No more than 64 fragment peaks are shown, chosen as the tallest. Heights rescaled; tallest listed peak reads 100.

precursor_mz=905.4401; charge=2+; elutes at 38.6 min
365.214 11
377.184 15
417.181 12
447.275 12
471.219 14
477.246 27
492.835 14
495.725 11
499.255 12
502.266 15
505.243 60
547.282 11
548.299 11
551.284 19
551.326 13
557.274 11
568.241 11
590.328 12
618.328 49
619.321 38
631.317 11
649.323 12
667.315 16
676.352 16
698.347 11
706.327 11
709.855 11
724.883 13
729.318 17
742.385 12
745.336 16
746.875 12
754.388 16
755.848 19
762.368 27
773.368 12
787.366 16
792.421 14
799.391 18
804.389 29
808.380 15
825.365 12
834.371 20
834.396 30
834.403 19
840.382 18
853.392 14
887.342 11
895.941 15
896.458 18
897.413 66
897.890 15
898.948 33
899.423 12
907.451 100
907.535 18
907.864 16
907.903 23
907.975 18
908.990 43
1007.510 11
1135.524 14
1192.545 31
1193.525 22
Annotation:
y5	551.28
y8	808.38
y11	1135.52
y12	1192.55
y16(2+)	834.40
b4	377.18
b5	505.24
b6	618.33
b8	804.39
b8-17	787.37
a5	477.25
a6	590.33
ID: AAYAQIGETPAADAEFGK (confidence 0.90)
Formula: C80H120N20O28; Calculated monoisotopic mass: 1808.8581 Da; Matched intensity: 25%; Precursor neutral mass: 1808.866 Da; Stretches of unproven order: Y3-A4, T9-P10, A11-D13, A14-K18

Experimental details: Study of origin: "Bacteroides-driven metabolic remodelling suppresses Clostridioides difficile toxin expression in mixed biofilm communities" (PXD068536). Species of origin: Phocaeicola dorei CL02T00C15. Sample details: strain: CL02T00C15; medium: SAB+ broth. The sample was digested using trypsin. Acquisition instrument: timsTOF Pro.